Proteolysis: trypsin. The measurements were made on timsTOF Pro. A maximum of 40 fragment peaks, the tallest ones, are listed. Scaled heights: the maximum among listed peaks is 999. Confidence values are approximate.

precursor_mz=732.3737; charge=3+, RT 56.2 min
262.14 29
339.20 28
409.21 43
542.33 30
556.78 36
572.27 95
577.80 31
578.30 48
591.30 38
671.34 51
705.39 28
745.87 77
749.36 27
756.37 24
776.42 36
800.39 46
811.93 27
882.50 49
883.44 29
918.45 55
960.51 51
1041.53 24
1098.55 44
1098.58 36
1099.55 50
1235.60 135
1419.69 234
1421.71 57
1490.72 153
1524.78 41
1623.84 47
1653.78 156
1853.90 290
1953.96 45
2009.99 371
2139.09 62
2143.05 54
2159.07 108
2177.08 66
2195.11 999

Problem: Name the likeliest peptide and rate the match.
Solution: GKGVSLYAPSHGLQEVYFDK - high, 99%

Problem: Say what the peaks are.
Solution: 262.14 = y2+; 409.21 = y3+; 542.33 = b6+; 572.27 = y4+; 577.80 = b12++; 671.34 = y5+; 705.39 = b7+; 745.87 = y13++; 800.39 = y6+; 918.45 = y16-H2O++; 960.51 = b10+; 1041.53 = y8+; 1098.55 = y9+; 1099.55 = y9+ isotope; 1235.60 = y10+; 1419.69 = y12+; 1490.72 = y13+; 1524.78 = b15+; 1623.84 = b16+; 1653.78 = y14+; 1853.90 = y16+; 2009.99 = y18+; 2195.11 = precursor+

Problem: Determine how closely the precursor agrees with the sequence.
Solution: The computed m/z is 732.3759; the error is therefore -3.0 ppm.

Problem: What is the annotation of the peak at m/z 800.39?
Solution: The ion observed at m/z 800.39 is y6+. It represents the last 6 residues (EVYFDK), charge 1+.

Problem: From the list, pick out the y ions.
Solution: y2, y3, y4, y5, y6, y8, y9, y10, y12, y13, y14, y16 and y18.

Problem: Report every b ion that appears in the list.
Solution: b6, b7, b10, b12, b15 and b16.